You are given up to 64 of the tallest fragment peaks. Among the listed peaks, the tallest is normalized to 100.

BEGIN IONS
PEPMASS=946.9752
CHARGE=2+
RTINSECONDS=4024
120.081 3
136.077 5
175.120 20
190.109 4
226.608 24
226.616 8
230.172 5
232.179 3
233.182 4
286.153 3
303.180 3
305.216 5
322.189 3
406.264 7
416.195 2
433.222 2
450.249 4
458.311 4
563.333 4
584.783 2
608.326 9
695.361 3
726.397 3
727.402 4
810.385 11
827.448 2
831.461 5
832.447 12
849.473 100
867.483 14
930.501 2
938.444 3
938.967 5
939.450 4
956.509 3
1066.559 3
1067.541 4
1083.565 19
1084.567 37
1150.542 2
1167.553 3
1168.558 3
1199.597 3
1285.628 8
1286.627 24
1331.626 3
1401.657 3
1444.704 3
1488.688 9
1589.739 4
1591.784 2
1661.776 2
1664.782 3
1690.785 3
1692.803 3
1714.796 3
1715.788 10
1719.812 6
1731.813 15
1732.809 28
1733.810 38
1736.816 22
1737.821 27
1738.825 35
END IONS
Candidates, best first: {"(+304.21)-TSDSDQQTYLFQR": 0.99}
Mods: a TMTpro tag on the N-terminus
Calculated monoisotopic mass: 1891.9237 Da
Intensity explained: 19%
Protein: Optineurin (Optn, Q8K3K8)
Residues: 529-541
Species: Mus musculus
Neutral mass: 1891.936 Da
Stretches of unproven order: S2-D3
Identified fragments:
y1 175.120
y8 1083.565
b5 810.385
b3 608.326
y10 1285.628
b1 406.264
whole tag 305.216
imm(Y) 136.077
y3 450.249
y4 563.333
b8 M+1 1168.558
y2 303.180
y2-17 286.153
y5 726.397
b8 1167.553
b6 938.444
b4 695.361
imm(F) 120.081
y6 827.448
y3-17 433.222

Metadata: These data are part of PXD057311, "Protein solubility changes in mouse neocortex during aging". Biological source: Mus musculus. Cleaved with trypsin. How were the spectra acquired? On Orbitrap Exploris 480, using HCD.